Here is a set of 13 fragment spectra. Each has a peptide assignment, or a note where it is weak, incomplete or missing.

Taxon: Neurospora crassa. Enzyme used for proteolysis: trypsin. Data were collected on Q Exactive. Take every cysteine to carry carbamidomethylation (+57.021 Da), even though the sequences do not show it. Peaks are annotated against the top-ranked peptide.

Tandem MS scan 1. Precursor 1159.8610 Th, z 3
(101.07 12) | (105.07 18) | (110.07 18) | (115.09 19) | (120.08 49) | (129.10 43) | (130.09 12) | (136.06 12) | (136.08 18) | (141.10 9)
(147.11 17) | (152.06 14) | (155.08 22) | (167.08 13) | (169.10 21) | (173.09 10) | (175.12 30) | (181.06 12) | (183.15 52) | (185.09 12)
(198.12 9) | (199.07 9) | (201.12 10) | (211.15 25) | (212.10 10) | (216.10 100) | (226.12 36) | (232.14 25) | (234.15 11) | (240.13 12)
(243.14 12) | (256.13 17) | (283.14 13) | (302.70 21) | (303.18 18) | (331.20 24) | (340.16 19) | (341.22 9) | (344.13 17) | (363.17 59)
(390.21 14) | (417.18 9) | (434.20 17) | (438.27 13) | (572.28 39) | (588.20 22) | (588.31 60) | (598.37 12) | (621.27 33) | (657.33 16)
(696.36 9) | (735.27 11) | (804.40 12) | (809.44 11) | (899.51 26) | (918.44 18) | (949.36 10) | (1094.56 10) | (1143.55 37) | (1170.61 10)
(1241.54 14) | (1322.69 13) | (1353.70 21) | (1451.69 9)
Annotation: 101.07 is imm. Q, 110.07 is imm. H, 120.08 is imm. F, 175.12 is y1, 598.37 is y5, 899.51 is y8, 1170.61 is y11
Proposed peptide: TGSMS(ph)MPGSAHPENQMMPGQGIEAAPGFPKPTR picked at isotope +1
ID confidence: doubtful
Also possible: MET(ph)ASVYDTLDHVGTIMITNDDKDTRDLAR picked at isotope +1, doubtful; T(ph)GSMSMPGSAHPENQMMPGQGIEAAPGFPKPTR picked at isotope +1, doubtful; TGS(ph)MSMPGSAHPENQMMPGQGIEAAPGFPKPTR picked at isotope +1, doubtful
Precursor neutral mass: 3476.561 Da (M+1 peak)

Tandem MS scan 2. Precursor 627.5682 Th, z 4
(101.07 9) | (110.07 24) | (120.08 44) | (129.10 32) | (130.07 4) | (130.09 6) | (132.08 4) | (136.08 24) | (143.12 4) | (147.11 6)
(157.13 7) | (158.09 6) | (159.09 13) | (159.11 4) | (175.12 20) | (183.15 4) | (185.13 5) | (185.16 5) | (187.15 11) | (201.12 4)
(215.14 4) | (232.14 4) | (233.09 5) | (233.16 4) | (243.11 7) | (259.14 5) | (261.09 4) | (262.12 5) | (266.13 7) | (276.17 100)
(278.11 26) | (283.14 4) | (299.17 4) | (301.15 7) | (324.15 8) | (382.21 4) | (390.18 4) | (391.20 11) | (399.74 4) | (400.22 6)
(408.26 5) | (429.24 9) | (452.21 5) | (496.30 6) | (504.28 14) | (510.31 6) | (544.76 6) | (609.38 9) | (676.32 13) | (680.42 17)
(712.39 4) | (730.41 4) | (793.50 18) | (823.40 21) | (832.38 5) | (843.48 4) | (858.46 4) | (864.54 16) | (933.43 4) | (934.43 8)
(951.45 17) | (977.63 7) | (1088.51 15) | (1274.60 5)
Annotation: 101.07 is imm. Q, 110.07 is imm. H, 120.08 is imm. F, 158.09 is y1-NH3, 159.09 is imm. W, 175.12 is y1, 187.15 is int. TL-CO, 201.12 is int. VT, 215.14 is int. TL, 243.11 is int. NQ, 259.14 is y2-NH3, 266.13 is int. HQ, 276.17 is y2, 283.14 is b3-H2O, 301.15 is b3, 324.15 is int. WH, 390.18 is int. FNQ, 391.20 is y3, 400.22 is int. GDKV, 429.24 is b4, 452.21 is int. QWH, 504.28 is y4, 510.31 is b5-H2O, 544.76 is y9^2, 676.32 is y6, 712.39 is b7-H2O, 730.41 is b7, 823.40 is y7, 832.38 is y13^2, 843.48 is b8, 933.43 is y8-H2O, 934.43 is y8-NH3, 951.45 is y8, 1088.51 is y9, 1274.60 is y10
Proposed peptide: KGDKVTTLFNQWHQFGDIDTR picked at isotope +1
ID confidence: confident
Also possible: -
Formula: C112H168N32O34
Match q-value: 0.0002
Protein: Zinc-containing alcohol dehydrogenase (mig-6, Q7S0R4)
Position in protein: 88-108
Precursor neutral mass: 2506.244 Da (M+1 peak)

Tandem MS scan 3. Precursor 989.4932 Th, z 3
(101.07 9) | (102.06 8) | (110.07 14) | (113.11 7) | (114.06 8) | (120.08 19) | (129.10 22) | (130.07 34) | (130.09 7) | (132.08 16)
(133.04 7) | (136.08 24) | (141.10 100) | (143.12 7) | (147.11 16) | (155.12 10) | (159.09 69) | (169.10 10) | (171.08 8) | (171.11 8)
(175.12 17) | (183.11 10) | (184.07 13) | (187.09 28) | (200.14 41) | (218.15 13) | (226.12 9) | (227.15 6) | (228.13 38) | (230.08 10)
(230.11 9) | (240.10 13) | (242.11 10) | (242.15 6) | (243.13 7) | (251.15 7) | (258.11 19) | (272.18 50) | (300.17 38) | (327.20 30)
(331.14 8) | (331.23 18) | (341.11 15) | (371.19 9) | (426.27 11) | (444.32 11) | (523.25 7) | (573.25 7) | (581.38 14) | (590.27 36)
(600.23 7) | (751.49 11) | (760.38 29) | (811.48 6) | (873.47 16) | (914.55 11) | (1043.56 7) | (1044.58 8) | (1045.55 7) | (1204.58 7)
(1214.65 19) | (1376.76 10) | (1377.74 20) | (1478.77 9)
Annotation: 101.07 is imm. Q, 102.06 is imm. E, 110.07 is imm. H, 129.10 is y1-H2O, 130.09 is y1-NH3, 136.08 is imm. Y, 147.11 is y1, 159.09 is imm. W, 200.14 is y2-H2O, 218.15 is y2, 230.11 is int. TAG, 242.15 is int. AGL, 272.18 is a2, 300.17 is b2, 331.23 is y3, 371.19 is int. LEQ, 444.32 is y4, 581.38 is y5, 751.49 is y7, 914.55 is y8, 1214.65 is y11, 1377.74 is y12, 1478.77 is y13
Proposed peptide: LWSTAGLEQVSEWTYGNEYGLHLLAK picked at isotope +1
ID confidence: tentative
Also possible: LWSTAGLEQ(deam)VSEWTYGNEYGLHLLAK, doubtful
Either deamidation, or the instrument picked a heavier isotope.
Protein: Ergothioneine biosynthesis protein 1 (egt-1, Q7RX33)
Position in protein: 328-353
Precursor neutral mass: 2965.458 Da (M+1 peak)

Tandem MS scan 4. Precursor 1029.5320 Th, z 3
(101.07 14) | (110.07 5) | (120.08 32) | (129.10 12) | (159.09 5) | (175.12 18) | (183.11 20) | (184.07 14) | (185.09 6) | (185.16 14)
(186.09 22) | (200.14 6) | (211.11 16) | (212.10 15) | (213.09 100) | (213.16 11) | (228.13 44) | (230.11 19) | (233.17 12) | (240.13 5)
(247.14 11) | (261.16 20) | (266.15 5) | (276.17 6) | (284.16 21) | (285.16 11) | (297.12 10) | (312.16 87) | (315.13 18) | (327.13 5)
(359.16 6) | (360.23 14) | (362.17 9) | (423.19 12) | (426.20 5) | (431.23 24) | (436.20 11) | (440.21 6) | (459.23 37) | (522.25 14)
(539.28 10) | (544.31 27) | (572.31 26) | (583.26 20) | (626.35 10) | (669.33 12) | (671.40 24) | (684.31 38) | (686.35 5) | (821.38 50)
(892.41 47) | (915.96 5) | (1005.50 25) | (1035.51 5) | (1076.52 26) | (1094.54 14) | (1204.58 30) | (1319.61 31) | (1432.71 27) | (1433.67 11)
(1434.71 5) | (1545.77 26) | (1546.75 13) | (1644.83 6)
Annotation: 101.07 is imm. Q, 110.07 is imm. H, 120.08 is imm. F, 175.12 is y1, 185.09 is int. PD-CO, 185.16 is int. LV-CO, 186.09 is int. GQ, 200.14 is a2, 211.11 is b2-NH3, 212.10 is int. NP, 213.09 is int. PD, 213.16 is int. LV, 228.13 is b2, 230.11 is int. TQ, 233.17 is int. FL-CO, 247.14 is int. VF, 261.16 is int. FL, 276.17 is y2, 285.16 is int. GQV, 297.12 is int. QEG-H2O, 312.16 is int. PDV, 315.13 is int. QEG, 327.13 is int. NPD, 359.16 is int. TQE, 360.23 is int. VFL, 362.17 is int. DVF, 423.19 is b4-NH3, 436.20 is y3, 440.21 is b4, 459.23 is int. PDVF, 522.25 is b5-NH3, 539.28 is b5, 583.26 is y4, 669.33 is b6-NH3, 684.31 is y5, 686.35 is b6, 821.38 is y6, 892.41 is y7, 1005.50 is y8, 1035.51 is y18-NH3^2, 1076.52 is y9, 1094.54 is y19^2, 1204.58 is y10, 1319.61 is y11, 1432.71 is y12, 1545.77 is y13, 1644.83 is y14
Proposed peptide: LNPDVFLVTQEGQVLLDQALAHTFCTR picked at isotope +1
ID confidence: confident
Also possible: -
Formula: C137H217N37O42S
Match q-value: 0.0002
Protein: Nucleolar 27S pre-rRNA processing Urb2/Npa2 C-terminal domain-containing protein (NCU06496, Q7RYH9)
Position in protein: 433-459
Precursor neutral mass: 3085.574 Da (M+1 peak)

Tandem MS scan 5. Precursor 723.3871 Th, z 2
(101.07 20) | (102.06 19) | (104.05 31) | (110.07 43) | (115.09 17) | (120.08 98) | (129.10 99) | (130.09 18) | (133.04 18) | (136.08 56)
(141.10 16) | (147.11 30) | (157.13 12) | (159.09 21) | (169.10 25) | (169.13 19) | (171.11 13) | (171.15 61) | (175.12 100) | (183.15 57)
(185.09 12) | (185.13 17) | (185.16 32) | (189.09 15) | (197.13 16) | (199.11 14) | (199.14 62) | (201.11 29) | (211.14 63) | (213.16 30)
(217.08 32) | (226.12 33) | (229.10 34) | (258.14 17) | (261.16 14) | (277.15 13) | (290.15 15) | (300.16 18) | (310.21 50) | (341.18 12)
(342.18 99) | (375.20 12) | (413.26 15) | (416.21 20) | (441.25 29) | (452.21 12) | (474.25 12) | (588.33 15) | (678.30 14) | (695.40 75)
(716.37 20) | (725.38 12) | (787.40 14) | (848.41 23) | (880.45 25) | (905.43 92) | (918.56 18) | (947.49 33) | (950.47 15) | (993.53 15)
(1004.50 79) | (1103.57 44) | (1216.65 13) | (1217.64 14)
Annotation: 102.06 is imm. E, 104.05 is imm. M, 175.12 is y1, 201.11 is a2, 229.10 is b2, 258.14 is int. GLS, 290.15 is y2, 310.21 is int. PIV, 342.18 is b3, 413.26 is a4, 441.25 is b4, 678.30 is y6, 848.41 is y8, 905.43 is y9, 1004.50 is y10, 1103.57 is y11, 1216.65 is y12, 1217.64 is y12 M+1
Proposed peptide: MPIVVGGLSATEDR picked at isotope +1
ID confidence: fairly confident
Also possible: -
Formula: C61H105N17O21S
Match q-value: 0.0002
Protein: Ribosome biogenesis protein (NCU04348, Q7RX28)
Position in protein: 793-806
Precursor neutral mass: 1444.760 Da (M+1 peak)

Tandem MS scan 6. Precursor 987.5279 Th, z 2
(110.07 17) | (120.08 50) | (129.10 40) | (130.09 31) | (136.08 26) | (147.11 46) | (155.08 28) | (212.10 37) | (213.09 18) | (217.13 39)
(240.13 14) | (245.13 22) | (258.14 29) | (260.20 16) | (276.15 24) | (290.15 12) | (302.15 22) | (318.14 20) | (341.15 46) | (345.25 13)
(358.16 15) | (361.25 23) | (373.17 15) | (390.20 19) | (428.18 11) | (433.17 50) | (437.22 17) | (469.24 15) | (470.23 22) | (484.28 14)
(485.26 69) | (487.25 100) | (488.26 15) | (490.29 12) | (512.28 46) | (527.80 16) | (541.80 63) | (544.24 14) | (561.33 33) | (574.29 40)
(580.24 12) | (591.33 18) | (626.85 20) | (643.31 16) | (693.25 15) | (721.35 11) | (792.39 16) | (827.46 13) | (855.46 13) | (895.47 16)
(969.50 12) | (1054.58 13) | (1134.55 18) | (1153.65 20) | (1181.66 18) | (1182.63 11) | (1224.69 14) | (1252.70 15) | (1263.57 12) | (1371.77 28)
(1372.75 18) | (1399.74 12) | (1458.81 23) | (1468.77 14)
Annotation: 110.07 is imm. H, 120.08 is imm. F, 129.10 is y1-H2O, 130.09 is y1-NH3, 147.11 is y1, 212.10 is int. PN, 217.13 is int. PF-CO, 245.13 is int. PF, 258.14 is y2-H2O, 276.15 is y2, 341.15 is int. PNE, 373.17 is y3-NH3, 390.20 is y3, 428.18 is int. SPNE, 437.22 is y8-H2O^2, 469.24 is y4-H2O, 470.23 is y4-NH3, 484.28 is a4, 485.26 is b8^2, 487.25 is y4, 512.28 is b4, 541.80 is b9^2, 574.29 is y5, 591.33 is b10^2, 626.85 is b11^2, 721.35 is y6, 792.39 is y7, 855.46 is b7, 969.50 is b8, 1181.66 is b10, 1252.70 is b11, 1371.77 is a12, 1399.74 is b12, 1468.77 is b13-H2O
Proposed peptide: RFAHPFVNLVAFSPNEK picked at isotope +1
ID confidence: confident
Also possible: -
Formula: C93H137N25O23
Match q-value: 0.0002
Protein: Eukaryotic translation initiation factor 3 subunit B (prt-1, Q7S464)
Position in protein: 234-250
Precursor neutral mass: 1973.041 Da (M+1 peak)

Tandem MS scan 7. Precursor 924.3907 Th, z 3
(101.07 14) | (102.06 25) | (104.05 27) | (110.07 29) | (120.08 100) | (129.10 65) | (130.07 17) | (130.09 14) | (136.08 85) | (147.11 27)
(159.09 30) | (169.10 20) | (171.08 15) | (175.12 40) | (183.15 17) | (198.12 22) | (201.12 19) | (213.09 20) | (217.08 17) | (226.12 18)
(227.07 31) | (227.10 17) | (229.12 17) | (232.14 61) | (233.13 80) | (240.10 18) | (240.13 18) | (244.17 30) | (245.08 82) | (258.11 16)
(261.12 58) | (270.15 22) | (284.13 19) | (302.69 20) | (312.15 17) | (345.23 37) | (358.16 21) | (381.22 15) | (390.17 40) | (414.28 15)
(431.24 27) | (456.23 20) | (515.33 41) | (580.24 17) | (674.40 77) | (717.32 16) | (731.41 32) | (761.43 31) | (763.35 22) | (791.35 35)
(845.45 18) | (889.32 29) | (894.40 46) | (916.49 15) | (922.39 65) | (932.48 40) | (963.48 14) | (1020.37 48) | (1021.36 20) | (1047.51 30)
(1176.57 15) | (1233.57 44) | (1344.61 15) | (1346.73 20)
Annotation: 101.07 is imm. Q, 102.06 is imm. E, 104.05 is imm. M, 120.08 is imm. F, 136.08 is imm. Y, 175.12 is y1, 232.14 is y2, 345.23 is y3, 390.17 is int. PYE, 456.23 is b4-H3PO4, 515.33 is y5, 731.41 is y7, 791.35 is b7-H3PO4, 845.45 is y8, 889.32 is b7, 922.39 is b8-H3PO4, 932.48 is y9, 1020.37 is b8, 1047.51 is y10, 1233.57 is y12, 1344.61 is y13-NH3
Proposed peptide: RTES(ph)GMFMPYEQGEDSNSEGLLGR picked at isotope +1
ID confidence: leaning
Also possible: RT(ph)ESGMFMPYEQGEDSNSEGLLGR picked at isotope +1, doubtful
The site of the modification is ambiguous.
Protein: Protein phosphatase type 1 complex subunit Hex2/Reg1 (NCU09310, V5IQL7)
Position in protein: 533-556
Precursor neutral mass: 2770.150 Da (M+1 peak)

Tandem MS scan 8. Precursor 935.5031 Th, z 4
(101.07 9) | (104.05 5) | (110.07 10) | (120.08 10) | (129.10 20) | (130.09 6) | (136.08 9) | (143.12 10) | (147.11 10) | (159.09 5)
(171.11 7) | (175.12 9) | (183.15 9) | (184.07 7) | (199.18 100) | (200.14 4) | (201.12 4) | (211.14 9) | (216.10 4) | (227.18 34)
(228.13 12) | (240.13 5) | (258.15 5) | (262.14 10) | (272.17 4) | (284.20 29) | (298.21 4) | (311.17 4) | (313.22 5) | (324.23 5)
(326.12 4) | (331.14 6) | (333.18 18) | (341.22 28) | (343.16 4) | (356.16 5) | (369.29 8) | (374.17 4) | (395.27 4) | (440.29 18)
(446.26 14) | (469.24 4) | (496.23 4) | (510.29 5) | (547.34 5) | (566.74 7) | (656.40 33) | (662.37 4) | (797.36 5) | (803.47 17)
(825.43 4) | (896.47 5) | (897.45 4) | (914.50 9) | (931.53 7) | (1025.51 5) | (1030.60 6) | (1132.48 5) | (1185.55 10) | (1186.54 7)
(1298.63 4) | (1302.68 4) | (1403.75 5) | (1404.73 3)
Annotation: 101.07 is imm. Q, 110.07 is imm. H, 120.08 is imm. F, 129.10 is y1-H2O, 130.09 is y1-NH3, 143.12 is int. IG-CO, 147.11 is y1, 159.09 is imm. W, 171.11 is int. IG, 183.15 is int. PI-CO, 199.18 is a2, 200.14 is int. IN-CO, 201.12 is int. LS, 211.14 is int. PI, 216.10 is int. NT, 227.18 is b2, 228.13 is int. IN, 240.13 is int. GLS-H2O, 258.15 is int. GLS, 262.14 is y2, 284.20 is b3, 298.21 is int. IIA, 324.23 is int. PII, 333.18 is y3, 343.16 is int. IND, 374.17 is int. SANT, 395.27 is int. PIIA, 446.26 is y4, 510.29 is int. PIIAD, 656.40 is y6, 803.47 is y7, 914.50 is y8-NH3, 931.53 is y8, 1030.60 is y9, 1403.75 is y13
Proposed peptide: LIGLSANTLGSHEGWINDIKDVTGSQVQFPIIADK picked at isotope +2
ID confidence: leaning
Also possible: LIGLSANTLGSHEGWIN(deam)DIKDVTGSQVQFPIIADK picked at isotope +1, doubtful; LIGLSAN(deam)TLGSHEGWINDIKDVTGSQVQFPIIADK picked at isotope +1, doubtful
Either deamidation, or the instrument picked a heavier isotope.
Protein: Mitochondrial peroxiredoxin PRX1 (rhd, Q7S4F4)
Position in protein: 73-107
Precursor neutral mass: 3737.983 Da (M+2 peak)

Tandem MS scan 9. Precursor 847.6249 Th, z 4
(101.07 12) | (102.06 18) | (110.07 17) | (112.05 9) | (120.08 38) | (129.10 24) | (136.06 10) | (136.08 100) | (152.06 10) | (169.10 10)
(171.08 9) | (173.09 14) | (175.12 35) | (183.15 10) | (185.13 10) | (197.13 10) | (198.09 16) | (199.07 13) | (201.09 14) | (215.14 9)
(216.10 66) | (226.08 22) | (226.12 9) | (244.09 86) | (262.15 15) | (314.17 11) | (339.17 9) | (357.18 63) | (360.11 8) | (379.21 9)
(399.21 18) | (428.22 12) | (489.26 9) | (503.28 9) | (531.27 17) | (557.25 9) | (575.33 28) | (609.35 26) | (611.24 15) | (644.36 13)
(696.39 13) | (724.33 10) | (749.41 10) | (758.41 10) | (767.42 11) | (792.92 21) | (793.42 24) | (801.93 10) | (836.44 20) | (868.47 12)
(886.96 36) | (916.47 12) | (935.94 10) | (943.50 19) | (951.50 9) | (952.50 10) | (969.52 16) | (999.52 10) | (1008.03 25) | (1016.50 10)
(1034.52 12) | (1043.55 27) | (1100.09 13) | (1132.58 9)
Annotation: 102.06 is imm. E, 110.07 is imm. H, 136.08 is imm. Y, 175.12 is y1, 262.15 is y2, 314.17 is b6-NH3^2, 357.18 is int. TASP, 360.11 is int. DDE, 399.21 is y3, 503.28 is a5, 531.27 is b5, 609.35 is y5, 644.36 is b6, 696.39 is y6, 749.41 is y7-H2O, 758.41 is b7, 767.42 is y7, 868.47 is y8, 916.47 is b9, 951.50 is y9-H2O, 952.50 is y9-NH3, 969.52 is y9, 1132.58 is y10
Proposed peptide: RGSMVINTGY(ph)NTNMIDDEYYTTASPIHSR picked at isotope +1
ID confidence: tentative
Also possible: RGSMVINTGYNT(ph)NMIDDEYYTTASPIHSR picked at isotope +1, doubtful; RGSMVINTGYNTNMIDDEY(ph)YTTASPIHSR picked at isotope +1, doubtful; RGSMVINT(ph)GYNTNMIDDEYYTTASPIHSR picked at isotope +1, doubtful
The site of the modification is ambiguous.
Precursor neutral mass: 3386.470 Da (M+1 peak)

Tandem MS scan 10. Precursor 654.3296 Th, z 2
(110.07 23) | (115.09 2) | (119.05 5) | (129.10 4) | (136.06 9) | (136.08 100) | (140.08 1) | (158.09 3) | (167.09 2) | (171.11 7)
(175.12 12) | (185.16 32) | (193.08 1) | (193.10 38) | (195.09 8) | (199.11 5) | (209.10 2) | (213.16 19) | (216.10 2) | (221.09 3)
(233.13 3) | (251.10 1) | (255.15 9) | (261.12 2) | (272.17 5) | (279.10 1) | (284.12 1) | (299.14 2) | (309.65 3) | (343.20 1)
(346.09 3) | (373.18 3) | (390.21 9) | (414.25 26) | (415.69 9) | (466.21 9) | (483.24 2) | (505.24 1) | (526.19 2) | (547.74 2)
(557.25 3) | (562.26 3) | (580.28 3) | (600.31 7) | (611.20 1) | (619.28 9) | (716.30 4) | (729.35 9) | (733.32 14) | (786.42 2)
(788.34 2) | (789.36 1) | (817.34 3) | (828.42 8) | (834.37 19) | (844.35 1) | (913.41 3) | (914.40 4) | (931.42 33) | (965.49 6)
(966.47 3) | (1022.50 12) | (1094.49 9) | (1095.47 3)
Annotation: 136.08 is imm. Y, 158.09 is y1-NH3, 171.11 is int. PT-CO, 175.12 is y1, 185.16 is a2, 199.11 is int. PT, 213.16 is b2, 216.10 is int. TN, 233.13 is int. YP-CO, 261.12 is int. YP, 373.18 is y3-NH3, 390.21 is y3, 466.21 is y9^2, 505.24 is y4, 547.74 is y10^2, 562.26 is y5, 619.28 is y6, 716.30 is y7-NH3, 733.32 is y7, 817.34 is y8-NH3, 834.37 is y8, 913.41 is y9-H2O, 914.40 is y9-NH3, 931.42 is y9, 1094.49 is y10
Proposed peptide: VIYPTNGGDNTR picked at isotope +1
ID confidence: confident
Also possible: -
Formula: C55H87N17O20
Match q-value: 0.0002
Protein: Aflatoxin B1 aldehyde reductase member 2 (NCU07240, V5ILS1)
Position in protein: 81-92
Precursor neutral mass: 1306.645 Da (M+1 peak)

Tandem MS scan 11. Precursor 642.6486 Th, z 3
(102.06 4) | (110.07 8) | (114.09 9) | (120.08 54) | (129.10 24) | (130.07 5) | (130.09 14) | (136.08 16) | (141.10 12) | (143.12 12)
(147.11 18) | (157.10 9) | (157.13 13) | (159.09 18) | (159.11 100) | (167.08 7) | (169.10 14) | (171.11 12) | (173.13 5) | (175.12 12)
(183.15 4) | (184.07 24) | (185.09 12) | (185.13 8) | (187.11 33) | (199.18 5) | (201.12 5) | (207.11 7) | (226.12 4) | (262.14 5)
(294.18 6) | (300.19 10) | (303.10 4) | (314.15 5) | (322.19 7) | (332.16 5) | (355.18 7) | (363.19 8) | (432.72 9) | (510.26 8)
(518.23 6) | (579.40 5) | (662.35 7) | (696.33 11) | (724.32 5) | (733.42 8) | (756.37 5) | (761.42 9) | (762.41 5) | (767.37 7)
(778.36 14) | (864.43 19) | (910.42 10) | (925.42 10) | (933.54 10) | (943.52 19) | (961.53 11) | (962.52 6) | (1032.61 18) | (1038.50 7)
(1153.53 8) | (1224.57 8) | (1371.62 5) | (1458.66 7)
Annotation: 120.08 is imm. F, 129.10 is y1-H2O, 130.09 is y1-NH3, 147.11 is y1, 157.10 is int. PS-CO, 157.13 is int. IA-CO, 159.11 is a2, 167.08 is int. PS-H2O, 169.10 is b2-H2O, 185.09 is int. PS, 185.13 is int. IA, 187.11 is b2, 294.18 is y2, 300.19 is b3, 314.15 is int. PSF-H2O, 332.16 is int. PSF, 756.37 is y6, 910.42 is b9, 1153.53 is y9, 1224.57 is y10, 1458.66 is y12
Proposed peptide: SVIAPSFADIFFNNSFK plus a sodium ion in place of a proton (+21.982 Da), site not determined
ID confidence: fairly confident
Also possible: -
Protein: 3-isopropylmalate dehydratase (leu-2, Q7RZ87)
Position in protein: 638-654
Precursor neutral mass: 1924.924 Da

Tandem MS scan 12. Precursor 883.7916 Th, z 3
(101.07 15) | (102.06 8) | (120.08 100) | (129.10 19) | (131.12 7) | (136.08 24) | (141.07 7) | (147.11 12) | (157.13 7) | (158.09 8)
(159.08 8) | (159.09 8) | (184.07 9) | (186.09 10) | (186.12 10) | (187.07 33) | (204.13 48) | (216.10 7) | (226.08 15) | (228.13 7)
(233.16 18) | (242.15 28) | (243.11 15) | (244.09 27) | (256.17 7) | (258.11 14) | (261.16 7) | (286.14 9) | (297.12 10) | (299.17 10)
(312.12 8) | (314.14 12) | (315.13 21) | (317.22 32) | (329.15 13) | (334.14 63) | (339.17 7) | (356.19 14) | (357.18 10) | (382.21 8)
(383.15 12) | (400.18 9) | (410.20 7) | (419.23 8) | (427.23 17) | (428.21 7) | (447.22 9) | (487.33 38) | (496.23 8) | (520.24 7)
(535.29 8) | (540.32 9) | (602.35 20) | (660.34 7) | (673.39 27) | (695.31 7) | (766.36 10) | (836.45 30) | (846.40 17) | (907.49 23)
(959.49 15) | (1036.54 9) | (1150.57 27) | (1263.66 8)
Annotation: 101.07 is imm. Q, 102.06 is imm. E, 120.08 is imm. F, 129.10 is y1-H2O, 136.08 is imm. Y, 147.11 is y1, 158.09 is int. NA-CO, 159.08 is a2, 186.09 is int. NA, 186.12 is y2-H2O, 187.07 is b2, 204.13 is y2, 216.10 is int. NE-CO, 226.08 is int. NE-H2O, 228.13 is int. IN, 233.16 is int. FI-CO, 242.15 is int. IQ, 243.11 is int. QN, 244.09 is int. NE, 256.17 is int. AAI, 258.11 is int. QE, 261.16 is int. FI, 286.14 is int. DGL, 297.12 is int. NEA-H2O, 299.17 is int. NAI, 314.14 is int. QNA, 315.13 is int. NEA, 317.22 is y3, 329.15 is int. QEA, 334.14 is b3, 339.17 is int. INE-H2O, 356.19 is int. LQN, 357.18 is int. INE, 400.18 is int. QEAA, 419.23 is a4, 427.23 is int. LQNA, 428.21 is int. AINE, 447.22 is b4, 487.33 is y5, 602.35 is y6, 673.39 is y7, 836.45 is y8, 846.40 is b8, 907.49 is y9, 959.49 is b9, 1036.54 is y10, 1150.57 is y11, 1263.66 is y12
Proposed peptide: GEFIQEAAILQNAINEAYADGLIGK picked at isotope +1
ID confidence: fairly confident
Also possible: GEFIQEAAILQN(deam)AINEAYADGLIGK, doubtful
Either deamidation, or the instrument picked a heavier isotope.
Formula: C118H186N30O39
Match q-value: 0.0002
Protein: NADH-ubiquinone oxidoreductase 51 kDa subunit, mitochondrial (nuo-51, P24917)
Position in protein: 172-196
Precursor neutral mass: 2648.353 Da (M+1 peak)

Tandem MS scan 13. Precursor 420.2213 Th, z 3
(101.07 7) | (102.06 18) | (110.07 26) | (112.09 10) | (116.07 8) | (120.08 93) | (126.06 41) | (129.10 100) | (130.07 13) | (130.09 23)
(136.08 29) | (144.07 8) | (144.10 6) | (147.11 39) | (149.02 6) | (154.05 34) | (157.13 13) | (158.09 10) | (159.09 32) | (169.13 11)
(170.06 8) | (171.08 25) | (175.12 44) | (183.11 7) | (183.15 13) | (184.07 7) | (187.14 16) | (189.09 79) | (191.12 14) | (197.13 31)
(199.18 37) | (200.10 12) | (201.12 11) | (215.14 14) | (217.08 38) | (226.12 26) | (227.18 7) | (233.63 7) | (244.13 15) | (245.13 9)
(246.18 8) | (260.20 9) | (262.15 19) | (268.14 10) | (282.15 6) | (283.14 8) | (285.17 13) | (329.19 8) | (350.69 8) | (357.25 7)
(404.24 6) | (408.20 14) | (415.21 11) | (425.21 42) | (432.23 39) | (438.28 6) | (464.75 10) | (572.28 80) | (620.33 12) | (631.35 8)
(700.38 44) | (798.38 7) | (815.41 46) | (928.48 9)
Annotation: 102.06 is imm. E, 112.09 is imm. R-NH3, 120.08 is imm. F, 136.08 is imm. Y, 158.09 is y1-NH3, 175.12 is y1, 189.09 is a2, 199.18 is int. LL-CO, 217.08 is b2, 227.18 is int. LL, 244.13 is int. DK, 245.13 is y2-NH3, 262.15 is y2, 350.69 is y5^2, 408.20 is y6^2, 425.21 is y3, 464.75 is y7^2, 572.28 is y4, 700.38 is y5, 798.38 is y6-NH3, 815.41 is y6, 928.48 is y7
Proposed peptide: SELLDKFYSR picked at isotope +1
ID confidence: confident
Also possible: -
Formula: C57H88N14O18
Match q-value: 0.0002
Protein: Electron transfer protein 1 (NCU04817, Q7S6L8)
Position in protein: 350-359
Precursor neutral mass: 1257.642 Da (M+1 peak)